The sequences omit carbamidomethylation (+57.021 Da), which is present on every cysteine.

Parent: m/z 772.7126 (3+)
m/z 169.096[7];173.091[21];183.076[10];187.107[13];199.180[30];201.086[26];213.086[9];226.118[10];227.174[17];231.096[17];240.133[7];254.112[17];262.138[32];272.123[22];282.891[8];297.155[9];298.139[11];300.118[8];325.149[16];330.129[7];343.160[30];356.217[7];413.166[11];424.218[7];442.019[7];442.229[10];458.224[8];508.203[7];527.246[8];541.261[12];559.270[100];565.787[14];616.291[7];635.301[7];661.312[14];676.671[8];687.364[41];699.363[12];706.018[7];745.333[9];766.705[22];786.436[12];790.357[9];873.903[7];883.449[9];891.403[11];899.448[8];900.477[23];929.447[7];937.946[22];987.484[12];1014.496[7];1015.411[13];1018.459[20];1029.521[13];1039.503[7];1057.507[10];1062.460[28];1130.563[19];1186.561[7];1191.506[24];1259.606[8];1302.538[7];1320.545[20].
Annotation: 169.096 is int. PA, 173.091 is a2+, 183.076 is b2-H2O+, 201.086 is b2+, 213.086 is int. ET-H2O, 231.096 is int. ET, 254.112 is b3-H2O+, 262.138 is y2+, 272.123 is b3+, 298.139 is int. PAE, 325.149 is b4-H2O+, 330.129 is int. EEA, 343.160 is b4+, 413.166 is int. PAED, 424.218 is b5-H2O+, 442.229 is b5+, 458.224 is int. KEEA, 541.261 is y5-H2O+, 559.270 is y5+, 565.787 is y10++, 635.301 is b13-H2O++, 687.364 is y6+, 699.363 is b7+, 706.018 is y20+++, 766.705 is prec-H2O+++, 786.436 is y7+, 873.903 is y16++, 883.449 is y8-NH3+, 899.448 is b9+, 900.477 is y8+, 937.946 is y17++, 987.484 is y18++, 1014.496 is y19-NH3++, 1029.521 is y9+, 1039.503 is b11-H2O+, 1057.507 is b11+, 1130.563 is y10+, 1186.561 is b12+, 1259.606 is y11+
Call: EAAAVKEEASAETENVKPAEDK (confidence 99%)
Mods: none
Monoisotopic mass: 2315.1129 Da
Error: +1.3 ppm
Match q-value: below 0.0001
Organism: Sparus aurata
Observed mass: 2315.116 Da
Order not shown by the fragments: E1-A2, E8-A9, S10-A11, P18-E20, D21-K22

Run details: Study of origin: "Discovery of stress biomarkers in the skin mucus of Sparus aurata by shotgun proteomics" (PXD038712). Species: Sparus aurata. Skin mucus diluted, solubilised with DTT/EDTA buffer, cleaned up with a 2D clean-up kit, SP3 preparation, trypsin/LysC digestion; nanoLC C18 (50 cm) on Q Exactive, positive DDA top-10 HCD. Sample details: material: skin mucus; treatment: hypoxia. Proteolysis: trypsin. Acquisition was done on Q Exactive.